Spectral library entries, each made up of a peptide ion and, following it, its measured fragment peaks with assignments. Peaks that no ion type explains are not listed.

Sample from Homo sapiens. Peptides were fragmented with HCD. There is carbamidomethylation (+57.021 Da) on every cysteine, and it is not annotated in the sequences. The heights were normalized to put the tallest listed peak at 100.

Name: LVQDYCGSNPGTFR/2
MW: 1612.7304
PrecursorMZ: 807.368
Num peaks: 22
120.080 39 F immonium
133.043 14 C(cam) immonium
136.076 70 Y immonium
175.119 80 y1+
185.164 90 a2+
213.158 34 b2+
216.097 37 internal-QD-CO
228.134 17 internal-VQ
244.092 57 internal-QD
343.160 14 internal-VQD
407.153 13 internal-QDY
560.283 12 y5-NH3+
577.310 77 y5+
691.344 15 y6+
692.280 18 y12-H2O++
692.792 22 y12-NH3++
778.376 14 y7+
835.404 100 y8+
995.436 85 y9+
1158.499 66 y10+
1273.529 77 y11+
1401.573 46 y12+
Match probability: 0.99

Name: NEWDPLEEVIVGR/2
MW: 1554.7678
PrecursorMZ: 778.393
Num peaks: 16
159.091 33 W immonium
175.118 4 y1+
185.165 6 internal-VI-CO
213.158 7 internal-VI
216.097 39 a2+
232.140 7 y2+
244.091 35 b2+
331.207 5 y3+
340.184 6 internal-PLE
430.170 7 b3+
444.293 6 y4+
801.440 9 y7+
914.525 8 y8+
1011.581 100 y9+
1126.606 26 y10+
1312.683 9 y11+
Match probability: 0.99

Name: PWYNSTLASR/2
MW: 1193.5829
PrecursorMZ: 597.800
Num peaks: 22
136.076 6 Y immonium
158.092 1 y1-NH3+
159.092 9 W immonium
175.120 9 y1+
202.083 3 internal-NS
245.124 1 y2-NH3+
256.145 36 a2+
262.151 2 y2+
284.140 45 b2+
333.188 4 y3+
446.271 6 y4+
447.206 5 b3+
547.324 7 y5+
561.250 1 b4+
589.290 1 precursor-NH3++
634.357 18 y6+
731.369 4 y7-NH3+
748.397 39 y7+
893.450 4 y8-H2O+
894.431 8 y8-NH3+
911.462 100 y8+
1097.543 30 y9+
Match probability: 0.99

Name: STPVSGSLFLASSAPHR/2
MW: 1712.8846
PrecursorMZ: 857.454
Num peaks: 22
161.095 6 a2+
169.135 32 internal-PV-CO
175.120 6 y1+
197.131 26 internal-PV
268.131 14 b3-H2O+
284.163 15 internal-PVS
409.234 33 y3+
454.229 8 b5-H2O+
480.273 17 y4+
567.311 13 y5+
654.335 24 y6+
665.358 11 y13++
711.370 9 b8-H2O+
725.374 42 y7+
754.908 13 y15-NH3++
763.413 100 y15++
838.463 49 y8+
985.534 75 y9+
1185.633 11 y11+
1242.680 41 y12+
1329.705 92 y13+
1525.848 11 y15+
Match probability: 0.99

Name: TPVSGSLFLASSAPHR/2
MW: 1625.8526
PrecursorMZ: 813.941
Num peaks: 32
169.135 5 internal-PV-CO
171.115 21 a2+
175.121 10 y1+
197.130 5 internal-PV
199.110 29 b2+
280.168 6 b3-H2O+
284.163 6 internal-PVS
298.181 33 b3+
385.213 18 b4+
409.236 34 y3+
424.222 6 b5-H2O+
428.220 8 internal-PVSGS
442.235 5 b5+
480.273 18 y4+
511.255 9 b6-H2O+
529.267 8 b6+
567.309 23 y5+
624.342 19 b7-H2O+
654.339 59 y6+
714.890 6 y14++
725.378 85 y7+
754.415 6 y15-H2O++
754.905 6 y15-NH3++
763.416 23 y15++
804.934 25 precursor-H2O++
838.460 71 y8+
985.531 100 y9+
1098.616 38 y10+
1185.649 27 y11+
1242.676 42 y12+
1329.705 88 y13+
1428.780 31 y14+
Match probability: 0.99